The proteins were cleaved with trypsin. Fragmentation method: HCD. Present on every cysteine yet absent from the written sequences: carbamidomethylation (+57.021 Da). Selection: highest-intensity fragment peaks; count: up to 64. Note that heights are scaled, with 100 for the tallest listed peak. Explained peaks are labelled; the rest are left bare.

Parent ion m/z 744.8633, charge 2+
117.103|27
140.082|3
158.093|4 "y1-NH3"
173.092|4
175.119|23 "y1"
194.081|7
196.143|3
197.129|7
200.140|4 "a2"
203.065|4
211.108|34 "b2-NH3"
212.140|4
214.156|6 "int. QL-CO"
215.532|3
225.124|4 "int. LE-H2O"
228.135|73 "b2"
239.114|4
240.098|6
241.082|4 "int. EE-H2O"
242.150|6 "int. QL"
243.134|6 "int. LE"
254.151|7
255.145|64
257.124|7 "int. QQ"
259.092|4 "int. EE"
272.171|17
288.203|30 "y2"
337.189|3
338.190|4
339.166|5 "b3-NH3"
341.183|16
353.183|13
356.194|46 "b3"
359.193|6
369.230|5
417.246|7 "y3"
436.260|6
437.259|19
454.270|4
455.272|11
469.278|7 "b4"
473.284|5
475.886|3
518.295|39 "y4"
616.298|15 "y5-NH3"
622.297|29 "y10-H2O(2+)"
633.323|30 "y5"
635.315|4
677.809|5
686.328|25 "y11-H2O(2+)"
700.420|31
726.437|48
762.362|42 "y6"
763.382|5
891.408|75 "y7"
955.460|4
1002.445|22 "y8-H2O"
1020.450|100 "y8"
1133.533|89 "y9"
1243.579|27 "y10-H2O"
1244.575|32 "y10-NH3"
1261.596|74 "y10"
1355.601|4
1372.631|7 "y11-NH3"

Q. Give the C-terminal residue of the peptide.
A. R, that is, arginine.

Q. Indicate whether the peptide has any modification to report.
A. Affirmative: deamidation on N8.

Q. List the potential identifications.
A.
  VQQLEEEN[Deamidated]TELR (very high)

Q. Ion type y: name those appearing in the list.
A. y1, y2, y3, y4, y5, y6, y7, y8, y9 and y10.

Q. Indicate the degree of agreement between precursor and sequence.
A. Calc. m/z 744.8625, error +1.1 ppm.